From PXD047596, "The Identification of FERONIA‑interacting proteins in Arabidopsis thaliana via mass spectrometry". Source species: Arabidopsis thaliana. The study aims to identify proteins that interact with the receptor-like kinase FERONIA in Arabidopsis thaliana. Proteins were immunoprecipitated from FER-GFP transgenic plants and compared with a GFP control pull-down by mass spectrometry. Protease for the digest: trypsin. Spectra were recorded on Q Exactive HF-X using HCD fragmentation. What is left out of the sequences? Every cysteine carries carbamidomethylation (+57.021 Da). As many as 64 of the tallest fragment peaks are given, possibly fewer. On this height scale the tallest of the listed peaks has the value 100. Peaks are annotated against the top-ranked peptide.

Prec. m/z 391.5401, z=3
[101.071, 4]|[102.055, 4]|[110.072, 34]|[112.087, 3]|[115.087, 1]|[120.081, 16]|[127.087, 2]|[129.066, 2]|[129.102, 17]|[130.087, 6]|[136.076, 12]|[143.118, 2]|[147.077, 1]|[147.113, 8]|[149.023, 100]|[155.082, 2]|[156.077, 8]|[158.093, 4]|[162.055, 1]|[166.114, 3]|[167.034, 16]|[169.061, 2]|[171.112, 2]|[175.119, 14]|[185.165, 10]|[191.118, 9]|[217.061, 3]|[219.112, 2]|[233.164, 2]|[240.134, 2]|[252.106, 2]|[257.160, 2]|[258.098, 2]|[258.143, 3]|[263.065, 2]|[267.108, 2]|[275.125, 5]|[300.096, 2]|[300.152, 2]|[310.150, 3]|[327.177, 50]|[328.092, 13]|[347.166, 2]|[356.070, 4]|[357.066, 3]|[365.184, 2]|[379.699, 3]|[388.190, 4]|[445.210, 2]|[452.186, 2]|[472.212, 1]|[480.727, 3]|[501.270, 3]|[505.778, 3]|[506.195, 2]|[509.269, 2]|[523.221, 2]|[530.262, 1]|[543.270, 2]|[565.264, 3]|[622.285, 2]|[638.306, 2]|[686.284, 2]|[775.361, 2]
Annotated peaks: 101.071 immonium Q; 102.055 immonium E; 110.072 immonium H; 129.102 y1-H2O; 130.087 y1-NH3; 136.076 immonium Y; 147.113 y1; 185.165 a2; 257.160 y2-H2O; 258.143 y2-NH3; 388.190 y6^2+; 445.210 y7^2+; 452.186 int. ANHE; 472.212 y8-NH3^2+; 480.727 y8^2+; 509.269 y4; 530.262 y9^2+; 638.306 y5; 775.361 y6
Sequence: IVANHEAYQK
Estimated confidence: 0.99
Elemental formula: C52H81N15O16
Calculated mass: 1171.5986 Da
Error: -0.1 ppm
Cleavages seen: 7 of 9
Source protein: Ethanolamine-phosphate cytidylyltransferase (PECT1, Q9ZVI9)
Measured neutral mass: 1171.598 Da
Order not fixed by the main ion series: A7-Q9